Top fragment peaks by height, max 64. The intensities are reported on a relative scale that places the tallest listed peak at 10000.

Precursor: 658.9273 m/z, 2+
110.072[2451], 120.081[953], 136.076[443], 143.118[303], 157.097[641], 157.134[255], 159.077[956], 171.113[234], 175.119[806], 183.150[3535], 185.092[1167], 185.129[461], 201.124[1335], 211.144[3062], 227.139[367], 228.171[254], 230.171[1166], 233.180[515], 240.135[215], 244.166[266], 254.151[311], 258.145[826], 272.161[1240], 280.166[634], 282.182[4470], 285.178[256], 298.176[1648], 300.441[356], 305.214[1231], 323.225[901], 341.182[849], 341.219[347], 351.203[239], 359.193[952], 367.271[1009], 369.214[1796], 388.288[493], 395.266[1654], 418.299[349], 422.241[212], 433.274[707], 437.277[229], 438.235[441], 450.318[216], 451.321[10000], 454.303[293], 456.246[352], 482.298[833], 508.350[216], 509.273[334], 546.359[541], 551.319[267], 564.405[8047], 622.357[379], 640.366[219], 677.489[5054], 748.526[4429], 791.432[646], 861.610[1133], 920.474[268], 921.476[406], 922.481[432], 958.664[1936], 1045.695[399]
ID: TGISPLALIK(tmtpro) [99%]
Elemental formula: C55[13C]7H110N12[15N]2O16
Precursor mass error: +0.1 ppm
Share of listed intensity explained: 79%
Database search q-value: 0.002
From protein: Apolipoprotein B-100 (APOB, P04114)
Protein positions: 220-229
Species: Homo sapiens
Precursor neutral mass: 1315.840 Da
Order not fixed by the main ion series: T1-G2
Annotation:
451.321 y1+
564.405 y2+
677.489 y3+
282.182 int. PLA
748.526 y4+
183.150 int. PL-CO
211.144 int. PL
958.664 y6+
369.214 int. SPLA
395.266 int. PLAL
298.176 int. ISP
201.124 int. IS
272.161 b3+
305.214 tag ion
185.092 int. SP
861.610 y5+
159.077 b2+
359.193 b4+
341.182 b4-H2O+
258.145 int. GIS
157.097 int. SP-CO
280.166 int. ISP-H2O
185.129 int. LA
438.235 b5-H2O+
1045.695 y7+
622.357 b7-H2O+
456.246 b5+
254.151 b3-H2O+
143.118 int. GI-CO
551.319 b6-H2O+
244.166 a3+
157.134 int. LA-CO
171.113 int. GI
640.366 b7+
508.350 int. PLALI
240.135 int. GIS-H2O

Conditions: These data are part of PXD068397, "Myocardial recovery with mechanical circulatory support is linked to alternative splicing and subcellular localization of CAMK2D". The sample was taken from Homo sapiens. Protease used: trypsin. MS used: Q Exactive HF-X. Multiply charged fragments may be listed at their singly charged m/z, since the data were charge-deconvoluted.